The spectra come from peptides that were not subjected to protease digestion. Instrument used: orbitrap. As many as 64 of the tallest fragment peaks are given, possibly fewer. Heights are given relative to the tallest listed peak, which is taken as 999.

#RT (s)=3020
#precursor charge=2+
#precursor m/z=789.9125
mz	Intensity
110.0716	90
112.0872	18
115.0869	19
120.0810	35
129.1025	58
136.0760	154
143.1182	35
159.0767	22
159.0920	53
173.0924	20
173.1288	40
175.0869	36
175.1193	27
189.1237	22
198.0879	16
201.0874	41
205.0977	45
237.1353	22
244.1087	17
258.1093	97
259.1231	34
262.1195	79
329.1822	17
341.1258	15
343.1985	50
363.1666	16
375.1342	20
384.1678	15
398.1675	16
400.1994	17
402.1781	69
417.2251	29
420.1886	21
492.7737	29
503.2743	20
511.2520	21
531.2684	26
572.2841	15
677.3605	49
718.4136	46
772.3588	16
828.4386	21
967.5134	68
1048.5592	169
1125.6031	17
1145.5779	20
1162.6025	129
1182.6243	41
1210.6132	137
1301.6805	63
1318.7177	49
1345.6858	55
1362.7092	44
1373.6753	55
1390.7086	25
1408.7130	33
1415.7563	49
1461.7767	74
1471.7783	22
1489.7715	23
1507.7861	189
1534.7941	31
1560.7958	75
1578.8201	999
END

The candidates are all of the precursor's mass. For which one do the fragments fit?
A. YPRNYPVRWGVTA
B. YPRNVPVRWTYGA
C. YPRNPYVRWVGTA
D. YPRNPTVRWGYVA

Chosen: D (YPRNPTVRWGYVA). Series b and y, matched ions: 7 for A, 7 for B, 7 for C and 10 for D.

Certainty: very high
Annotation:
ion	m/z
immonium R-NH3	112.0872
immonium Y	136.0760
immonium W	159.0920
y_2	189.1237
b_3-NH3	400.1994
b_3	417.2251
b_8^2	492.7737
a_4	503.2743
b_4	531.2684
b_7	828.4386
b_8-NH3	967.5134
y_9	1048.5592
y_10-NH3	1145.5779
y_10	1162.6025
b_10-NH3	1210.6132
y_11-NH3	1301.6805
a_11	1362.7092
b_11-NH3	1373.6753
b_11	1390.7086
y_12	1415.7563
a_12	1461.7767
b_12	1489.7715
parent	1578.8201